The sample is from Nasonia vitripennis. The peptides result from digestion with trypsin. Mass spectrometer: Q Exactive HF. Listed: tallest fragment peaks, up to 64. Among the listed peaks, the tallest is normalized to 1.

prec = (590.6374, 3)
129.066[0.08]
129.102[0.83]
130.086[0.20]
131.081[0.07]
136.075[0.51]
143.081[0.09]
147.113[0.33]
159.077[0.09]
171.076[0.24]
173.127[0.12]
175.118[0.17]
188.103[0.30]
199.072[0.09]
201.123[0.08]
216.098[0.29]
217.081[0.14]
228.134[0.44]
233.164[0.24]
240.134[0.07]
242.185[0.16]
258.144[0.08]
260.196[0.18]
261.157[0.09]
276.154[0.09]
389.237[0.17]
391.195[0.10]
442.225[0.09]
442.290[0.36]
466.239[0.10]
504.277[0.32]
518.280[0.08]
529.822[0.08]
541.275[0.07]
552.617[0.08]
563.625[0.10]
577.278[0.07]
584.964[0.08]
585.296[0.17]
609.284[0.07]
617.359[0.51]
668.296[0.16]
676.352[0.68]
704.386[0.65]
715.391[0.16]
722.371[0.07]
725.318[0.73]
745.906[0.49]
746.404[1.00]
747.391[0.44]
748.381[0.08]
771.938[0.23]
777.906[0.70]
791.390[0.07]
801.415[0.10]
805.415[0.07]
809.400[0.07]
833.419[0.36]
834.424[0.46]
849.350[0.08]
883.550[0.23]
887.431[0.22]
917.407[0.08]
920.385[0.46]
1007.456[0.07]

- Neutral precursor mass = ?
  By the relation M = (m/z − 1.00728) × 3, M is 1768.890 Da.

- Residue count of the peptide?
  The peptide is 15 residues long.

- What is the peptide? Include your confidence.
  NTM[Oxidation]GTRPLHEILSER (confidence 99%)

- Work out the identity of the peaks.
  746.404 y6; 777.906 y13++; 704.386 y12++; 617.359 y5; 745.906 y13-CH4SO++; 504.277 y4; 188.103 a2; 216.098 b2; 887.431 b8; 585.296 precursor-NH3+++ iso1; 175.118 y1; 391.195 y3; 199.072 b2-NH3; 584.964 precursor-NH3+++; 1007.456 b9-NH3; 577.278 b10++
Further peaks fit a co-eluting peptide: LKTDTYSESASAELEK, charge 3, m/z 591.29; its peaks: 147.113 y1; 242.185 b2; 276.154 y2; 389.237 y3; 518.280 y4; 676.352 y6; 722.371 b6; 747.391 y7; 809.400 b7; 834.424 y8